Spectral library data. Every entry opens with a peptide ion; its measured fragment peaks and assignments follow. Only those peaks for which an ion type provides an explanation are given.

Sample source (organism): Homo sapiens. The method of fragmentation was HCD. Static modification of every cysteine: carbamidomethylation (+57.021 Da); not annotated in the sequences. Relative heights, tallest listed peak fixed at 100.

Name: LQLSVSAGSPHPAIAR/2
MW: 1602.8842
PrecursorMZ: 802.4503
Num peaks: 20
175.119 5 y(1)
225.124 7 b(2)-NH3
242.150 79 b(2)
246.157 7 y(2)
282.183 7 PAI internal
355.237 13 b(3)
424.256 8 b(4)-H2O
527.333 27 y(5)
532.294 4 y(11)++
625.337 5 y(13)++
681.879 7 y(14)++
761.443 47 y(7)
848.476 7 y(8)
905.501 55 y(9)
976.534 24 y(10)
1063.569 100 y(11)
1162.629 25 y(12)
1249.670 46 y(13)
1358.739 5 b(14)
1362.749 31 y(14)
Conf.: 0.99

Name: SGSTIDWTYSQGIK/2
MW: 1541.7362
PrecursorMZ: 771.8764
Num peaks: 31
129.102 28 y(1)-H2O
130.087 6 y(1)-NH3
136.076 7 imm(Y)
145.061 19 b(2)
147.113 18 y(1)
171.077 9 ST-H2O internal
187.144 17 TI-CO internal
189.088 6 ST internal
214.082 18 b(3)-H2O
215.140 6 TI internal
232.093 11 b(3)
260.198 6 y(2)
273.120 6 SQG internal
300.193 6 y(3)-NH3
315.130 56 b(4)-H2O
317.218 19 y(3)
330.166 8 TID internal
333.141 14 b(4)
403.161 9 DWT internal
428.214 10 b(5)-H2O
428.251 7 y(4)-NH3
445.275 11 y(4)
532.311 32 y(5)
695.372 32 y(6)
763.369 7 precursor-NH3++
796.420 47 y(7)
982.499 49 y(8)
1079.515 6 y(9)-H2O
1097.526 100 y(9)
1210.611 29 y(10)
1311.657 6 y(11)
Conf.: 0.99

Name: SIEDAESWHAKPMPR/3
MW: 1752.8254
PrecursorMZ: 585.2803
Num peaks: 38
110.071 6 imm(H)
159.092 3 imm(W)
173.128 100 a(2)
175.118 5 y(1)
201.087 4 AE internal
201.123 17 b(2)
209.103 6 HA internal
215.139 3 IE-CO internal
227.065 1 ED-H2O internal
243.133 2 IE internal
245.076 2 ED internal
250.635 1 y(4)++
255.144 6 y(2)-NH3
272.171 9 y(2)
298.102 1 EDA-H2O internal
316.112 2 EDA internal
324.144 1 WH internal
337.196 1 HAK internal
395.182 1 WHA internal
411.175 4 SWH internal
418.730 10 y(7)++
482.213 1 SWHA internal
500.264 45 y(4)
511.768 3 y(8)++
555.285 10 y(9)++
610.802 3 y(10)-H2O++
619.808 4 y(10)++
628.358 17 y(5)
655.324 14 y(11)++
699.395 28 y(6)
712.839 14 y(12)++
768.352 11 y(13)-H2O++
768.855 13 y(13)-H2O++ isotope
777.361 17 y(13)++
777.861 19 y(13)++ isotope
836.454 19 y(7)
1022.541 5 y(8)
1109.562 4 y(9)
Conf.: 0.99

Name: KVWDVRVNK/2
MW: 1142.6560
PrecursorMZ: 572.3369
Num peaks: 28
101.108 6 a(1)
129.102 100 y(1)-H2O
130.086 2 y(1)-NH3
147.113 7 y(1)
159.092 2 imm(W)
200.176 2 a(2)
210.160 5 b(2)-H2O
211.144 4 b(2)-NH3
228.170 10 b(2)
261.155 2 y(2)
343.197 1 y(3)-NH3
458.754 8 y(7)++
470.270 1 DVRV internal
499.294 1 y(4)-NH3
499.778 2 y(8)-NH3++
508.288 13 y(8)++
516.327 2 y(4)
529.277 5 b(4)
563.327 2 precursor-H2O++
563.825 10 precursor-NH3++
598.368 1 y(5)-NH3
615.393 42 y(5)
730.417 17 y(6)
898.495 2 y(7)-H2O
899.471 5 y(7)-NH3
916.498 75 y(7)
998.541 5 y(8)-NH3
1015.566 32 y(8)
Conf.: 0.99